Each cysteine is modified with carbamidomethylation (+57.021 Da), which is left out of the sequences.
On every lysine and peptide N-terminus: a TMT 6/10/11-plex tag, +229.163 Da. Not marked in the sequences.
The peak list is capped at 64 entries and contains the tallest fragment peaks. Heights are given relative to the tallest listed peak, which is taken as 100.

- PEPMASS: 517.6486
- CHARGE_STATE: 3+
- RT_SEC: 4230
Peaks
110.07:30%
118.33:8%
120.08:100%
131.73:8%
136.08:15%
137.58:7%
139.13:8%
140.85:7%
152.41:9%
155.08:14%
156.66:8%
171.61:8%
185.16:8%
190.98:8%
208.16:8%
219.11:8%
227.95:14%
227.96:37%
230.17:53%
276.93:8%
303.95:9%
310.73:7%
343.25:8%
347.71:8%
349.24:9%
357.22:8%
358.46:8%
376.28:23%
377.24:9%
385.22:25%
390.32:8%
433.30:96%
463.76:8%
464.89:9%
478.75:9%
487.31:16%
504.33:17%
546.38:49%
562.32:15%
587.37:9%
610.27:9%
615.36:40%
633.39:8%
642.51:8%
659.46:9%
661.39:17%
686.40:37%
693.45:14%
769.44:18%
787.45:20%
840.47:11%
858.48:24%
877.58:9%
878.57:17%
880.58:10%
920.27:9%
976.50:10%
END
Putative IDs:
#1 LSGQATAFLGK [99%]
Molecular formula: C65[13C]8H121N15[15N]2O19
Backbone bonds with an ion: 9 of 10
Protein: Ribosomal L1 domain-containing protein CG13096 (CG13096, Q9VLK2)
Neutral mass: 1549.924 Da
Order taken from the database: S2-G3
Fragment ions: 120.08 -> immonium F | 219.11 -> int(AF) | 230.17 -> cleaved tag | 343.25 -> b1 | 376.28 -> y1 | 433.30 -> y2 | 487.31 -> b3 | 546.38 -> y3 | 587.37 -> a4 | 615.36 -> b4 | 686.40 -> b5 | 693.45 -> y4 | 769.44 -> b6-H2O | 787.45 -> b6 | 840.47 -> b7-H2O | 858.48 -> b7

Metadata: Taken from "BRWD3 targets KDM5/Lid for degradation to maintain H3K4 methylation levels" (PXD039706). The origin of the sample is Drosophila melanogaster. Recorded for this sample: material: embryos; time: 18-24 h after egg laying; extract: anti-HA immunoprecipitation; mixed conditions: BRWD3-HA IP and Oregon-R control IP, 3 replicates each. The proteins underwent trypsin digestion. Instrument and fragmentation method: Orbitrap Fusion, HCD.